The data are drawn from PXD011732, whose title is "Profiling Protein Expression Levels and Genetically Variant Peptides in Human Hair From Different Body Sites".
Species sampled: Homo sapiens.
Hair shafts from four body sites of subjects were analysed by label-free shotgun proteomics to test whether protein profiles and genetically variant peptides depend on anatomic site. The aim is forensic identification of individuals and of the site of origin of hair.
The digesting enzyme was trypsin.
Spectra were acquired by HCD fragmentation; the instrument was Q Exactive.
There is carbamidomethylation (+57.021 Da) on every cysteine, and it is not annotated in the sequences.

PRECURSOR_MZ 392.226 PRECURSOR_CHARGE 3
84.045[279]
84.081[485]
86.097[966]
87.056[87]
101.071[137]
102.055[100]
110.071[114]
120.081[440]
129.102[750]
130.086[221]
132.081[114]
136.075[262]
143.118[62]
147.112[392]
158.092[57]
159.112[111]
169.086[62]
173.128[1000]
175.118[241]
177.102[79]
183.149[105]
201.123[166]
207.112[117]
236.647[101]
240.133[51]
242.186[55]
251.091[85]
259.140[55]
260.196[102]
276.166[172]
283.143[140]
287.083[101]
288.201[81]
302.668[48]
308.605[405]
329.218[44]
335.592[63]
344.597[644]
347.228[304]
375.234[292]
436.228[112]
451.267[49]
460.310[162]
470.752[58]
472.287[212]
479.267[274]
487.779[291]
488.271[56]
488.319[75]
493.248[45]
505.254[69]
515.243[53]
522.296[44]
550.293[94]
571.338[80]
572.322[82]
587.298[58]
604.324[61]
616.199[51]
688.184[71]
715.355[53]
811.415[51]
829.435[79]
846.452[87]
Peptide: SLKEEQLSLK, probability 99%
PTMs: none | Bonds covered: 7 of 9 | Neutral mass: 1173.656 Da | Peptide ends: one end was not made by the enzyme | Stretches of unproven order: S1-L2
Identified fragments: Imm-E-H2O = 84.045; Imm-K-NH3 = 84.081; Imm-L/I = 86.097; Imm-Q = 101.071; Imm-E = 102.055; y1-H2O = 129.102; y1-NH3 = 130.086; y1 = 147.112; a2 = 173.128; b2 = 201.123; y2-H2O = 242.186; y2 = 260.196; b3 = 329.218; y3 = 347.228; y4 = 460.310; y8-NH3++ = 479.267; y8++ = 487.779; internal KEEQ = 515.243; y5-NH3 = 571.338; b5 = 587.298; b6 = 715.355; b7-NH3 = 811.415; y7-NH3 = 829.435; y7 = 846.452